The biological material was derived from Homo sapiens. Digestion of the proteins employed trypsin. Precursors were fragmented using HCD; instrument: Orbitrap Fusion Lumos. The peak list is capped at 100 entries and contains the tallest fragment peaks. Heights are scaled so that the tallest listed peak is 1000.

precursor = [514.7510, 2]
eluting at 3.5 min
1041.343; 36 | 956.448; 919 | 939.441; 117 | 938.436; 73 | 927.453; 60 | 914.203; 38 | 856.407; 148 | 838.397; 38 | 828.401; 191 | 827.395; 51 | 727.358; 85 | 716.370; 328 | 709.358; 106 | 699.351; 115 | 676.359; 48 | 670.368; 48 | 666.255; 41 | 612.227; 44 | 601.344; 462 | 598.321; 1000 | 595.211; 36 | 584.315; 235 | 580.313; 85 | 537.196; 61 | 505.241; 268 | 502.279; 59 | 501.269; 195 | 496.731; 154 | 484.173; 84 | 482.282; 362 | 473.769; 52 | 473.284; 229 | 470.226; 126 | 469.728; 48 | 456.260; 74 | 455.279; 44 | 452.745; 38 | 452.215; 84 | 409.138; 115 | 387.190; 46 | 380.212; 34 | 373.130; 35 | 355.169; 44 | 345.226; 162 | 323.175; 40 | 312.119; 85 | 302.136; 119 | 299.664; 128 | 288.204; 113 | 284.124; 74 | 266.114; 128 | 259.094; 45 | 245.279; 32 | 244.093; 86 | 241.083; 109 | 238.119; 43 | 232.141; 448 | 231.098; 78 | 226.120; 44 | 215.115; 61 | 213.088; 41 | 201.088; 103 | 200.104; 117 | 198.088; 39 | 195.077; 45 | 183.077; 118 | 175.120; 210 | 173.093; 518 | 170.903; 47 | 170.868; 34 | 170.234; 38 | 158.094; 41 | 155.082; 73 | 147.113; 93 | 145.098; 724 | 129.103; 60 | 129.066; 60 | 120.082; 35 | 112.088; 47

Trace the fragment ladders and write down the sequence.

Charge 2+ and m/z 514.7510 put the neutral mass of the precursor at 1027.487 Da.

y series, C-terminal residue first, counted from water plus a proton (19.018):
y1 147.113: +128.095 = K
y? 501.269: +354.156 = an unassigned stretch
y? 598.321: +97.052 = P
y? 727.358: +129.037 = E
y? 856.407: +129.049 = E
y? 927.453: +71.046 = A
Interval from the last y ion to the full peptide (MH+): 101.04 = T

b series, N-terminal residue first, counted from a proton (1.007):
b2 173.093: +172.086 = maybe A + T; order not shown
b3 302.136: +129.043 = E

Sequence with mass gaps: TAEEP<354.156>K.

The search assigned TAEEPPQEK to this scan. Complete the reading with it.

- PQE: calculated 354.154, observed 354.156
The whole peptide comes to 1027.482 Da, against 1027.487 measured.

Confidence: high
Fragment assignments:
mz,ion
598.32,y5
145.10,a2
173.09,b2
501.27,y4
856.41,y7
299.66,y5²⁺
302.14,b3
709.36,y6-H2O
147.11,y1
580.31,y5-H2O
727.36,y6
452.22,int EPPQ
284.12,b3-H2O
155.08,b2-H2O
927.45,y8
129.10,y1-H2O
387.19,y3-NH3
323.18,int PPQ
838.40,y7-H2O